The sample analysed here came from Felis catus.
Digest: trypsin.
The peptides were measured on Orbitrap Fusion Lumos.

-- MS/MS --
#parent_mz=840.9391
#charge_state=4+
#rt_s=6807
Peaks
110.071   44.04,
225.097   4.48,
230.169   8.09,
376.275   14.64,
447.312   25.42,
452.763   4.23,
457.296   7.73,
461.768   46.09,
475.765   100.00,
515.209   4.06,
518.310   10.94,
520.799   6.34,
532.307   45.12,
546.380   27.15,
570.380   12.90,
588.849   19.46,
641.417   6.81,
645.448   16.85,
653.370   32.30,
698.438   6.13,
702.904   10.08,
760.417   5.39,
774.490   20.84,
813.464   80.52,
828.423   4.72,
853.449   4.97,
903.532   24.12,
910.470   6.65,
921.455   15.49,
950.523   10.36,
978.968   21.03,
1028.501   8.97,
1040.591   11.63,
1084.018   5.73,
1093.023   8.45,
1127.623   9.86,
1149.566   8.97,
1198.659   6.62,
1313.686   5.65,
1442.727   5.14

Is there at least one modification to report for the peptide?
Yes, this peptide has a TMT 6/10/11-plex tag on the N-terminus, deamidation on N13 and a TMT 6/10/11-plex tag on K28.

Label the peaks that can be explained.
[(110.071, "imm(H)"), (225.097, "int SH"), (230.169, "tag ion"), (376.275, "y1+"), (447.312, "y2+"), (457.296, "b3+"), (475.765, "b8++"), (520.799, "y7++"), (532.307, "b9++"), (546.380, "y3+"), (570.380, "b4+"), (588.849, "b10++"), (641.417, "b5+"), (645.448, "y4+"), (653.370, "b11++"), (698.438, "b6+"), (702.904, "b12++"), (760.417, "b13++"), (774.490, "y5+"), (813.464, "b7+"), (828.423, "y13++"), (853.449, "b15++"), (903.532, "y6+"), (910.470, "b16++"), (921.455, "y15++"), (950.523, "b8+"), (978.968, "y16++"), (1028.501, "y17++"), (1040.591, "y7+"), (1084.018, "y18-H2O++"), (1093.023, "y18++"), (1127.623, "y8+"), (1149.566, "y19++"), (1198.659, "y9+"), (1313.686, "y10+"), (1442.727, "y11+")]

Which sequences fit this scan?
[+229.1629]-AGVLAGDHLIEVN[+0.9840]GENVEDASHEEVVAK[+229.1629], 99%

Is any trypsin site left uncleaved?
The peptide contains none.

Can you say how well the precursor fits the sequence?
Theoretical m/z = 840.9385, thus error = +0.7 ppm.

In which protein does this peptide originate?
PDZ domain-containing protein (PDZK1, A0ABI7ZKX1), residues 247 to 274.